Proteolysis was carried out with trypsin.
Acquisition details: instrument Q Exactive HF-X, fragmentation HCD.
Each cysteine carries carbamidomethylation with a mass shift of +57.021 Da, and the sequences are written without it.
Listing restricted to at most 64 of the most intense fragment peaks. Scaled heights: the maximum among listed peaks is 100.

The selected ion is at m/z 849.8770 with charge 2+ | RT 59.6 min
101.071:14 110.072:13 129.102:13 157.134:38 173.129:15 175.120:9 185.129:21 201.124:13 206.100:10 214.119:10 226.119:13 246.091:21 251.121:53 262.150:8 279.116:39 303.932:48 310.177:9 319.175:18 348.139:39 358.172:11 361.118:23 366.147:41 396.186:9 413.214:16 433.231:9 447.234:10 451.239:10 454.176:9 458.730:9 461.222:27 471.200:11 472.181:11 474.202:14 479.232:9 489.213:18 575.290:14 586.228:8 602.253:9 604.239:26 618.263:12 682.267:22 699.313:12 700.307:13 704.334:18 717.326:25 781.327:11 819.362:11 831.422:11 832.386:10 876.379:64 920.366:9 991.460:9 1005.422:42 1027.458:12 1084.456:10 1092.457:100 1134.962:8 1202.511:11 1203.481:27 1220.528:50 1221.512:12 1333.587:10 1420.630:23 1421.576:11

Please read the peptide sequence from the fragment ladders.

The precursor sits at m/z 849.8770 with charge 2+, so the neutral mass is 1697.739 Da.

In the y series, reading runs from the C-terminus and begins at water plus a proton (19.018):
y1 175.120: +156.102 = R
y2 262.150: +87.030 = S
y3 319.175: +57.025 = G
y4 447.234: +128.059 = Q
y5 575.290: +128.056 = Q
y6 704.334: +129.044 = E
y7 819.362: +115.028 = D
y8 876.379: +57.017 = G
y9 1005.422: +129.043 = E
y10 1092.457: +87.035 = S
y11 1220.528: +128.071 = Q
y13 1420.630: +200.102 = a gap that could be L/I + S, or T + V
From: last y ion; to: whole peptide (MH+); difference: 278.12 = a gap that could be F + M

The b ladder begins at 1.007 (a proton) and is read from the N-terminus:
b2 279.116: +278.109 = a gap that could be D + Y, or F + M
b3 366.147: +87.031 = S
b4 479.232: +113.085 = L/I

These singly charged ions give only part of the sequence: [278.109]SLQSEGDEQQGSR. Any L could be I.

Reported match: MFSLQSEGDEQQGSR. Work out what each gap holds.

278.109 = MF (calculated 278.109)
Peptide mass: 1697.732 Da (calculated).

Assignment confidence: almost certain
Labelled peaks: 175.120 y_1 +R; 262.150 y_2 +S; 319.175 y_3 +G; 447.234 y_4 +Q; 575.290 y_5 +Q; 704.334 y_6 +E; 819.362 y_7 +D; 876.379 y_8 +G; 1005.422 y_9 +E; 1092.457 y_10 +S; 1220.528 y_11 +Q; 1333.587 y_12 +L; 1420.630 y_13 +S; 279.116 b_2 +MF; 366.147 b_3 +S; 479.232 b_4 +L; 1202.511 y_11-H2O; 1203.481 y_11-NH3; 602.253 y_11-NH3^2; 348.139 b_3-H2O; 461.222 b_4-H2O; 251.121 a_2; 451.239 a_4; 173.129 int SL-CO; 201.124 int SL; 101.071 immonium Q